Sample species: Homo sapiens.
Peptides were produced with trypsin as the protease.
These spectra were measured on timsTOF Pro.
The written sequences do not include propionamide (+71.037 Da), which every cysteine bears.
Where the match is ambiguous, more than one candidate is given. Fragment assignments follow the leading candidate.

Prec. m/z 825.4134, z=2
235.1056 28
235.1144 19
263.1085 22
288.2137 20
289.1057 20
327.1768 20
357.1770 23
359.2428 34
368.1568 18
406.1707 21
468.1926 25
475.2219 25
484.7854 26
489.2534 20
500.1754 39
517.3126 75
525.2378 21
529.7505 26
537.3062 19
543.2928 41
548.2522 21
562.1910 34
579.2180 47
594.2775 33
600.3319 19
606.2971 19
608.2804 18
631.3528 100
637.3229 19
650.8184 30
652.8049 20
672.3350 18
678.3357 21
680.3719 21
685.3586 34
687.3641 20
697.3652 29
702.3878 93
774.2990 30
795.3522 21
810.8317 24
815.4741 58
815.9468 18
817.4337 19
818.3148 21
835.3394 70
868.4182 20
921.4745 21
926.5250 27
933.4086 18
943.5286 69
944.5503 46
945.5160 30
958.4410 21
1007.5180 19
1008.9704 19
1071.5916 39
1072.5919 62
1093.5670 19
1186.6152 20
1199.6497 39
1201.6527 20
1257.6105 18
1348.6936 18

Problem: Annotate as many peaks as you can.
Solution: 359.2428 = y3, 517.3126 = y5, 631.3528 = y6, 702.3878 = y7, 815.4741 = y8, 943.5286 = y9, 1071.5916 = y10, 1199.6497 = y11, 600.3319 = y11++, 579.2180 = b4, 835.3394 = b6, 685.3586 = y7-NH3, 562.1910 = b4-NH3, 818.3148 = b6-NH3, 406.1707 = int(NYQ)

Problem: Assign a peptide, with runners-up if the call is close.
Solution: (ac)-MNYQQQLANSAAIR
Chance of being right: 0.99

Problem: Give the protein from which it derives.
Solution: Arf-GAP with GTPase, ANK repeat and PH domain-containing protein 1 (AGAP1, Q9UPQ3), residues 1 to 14.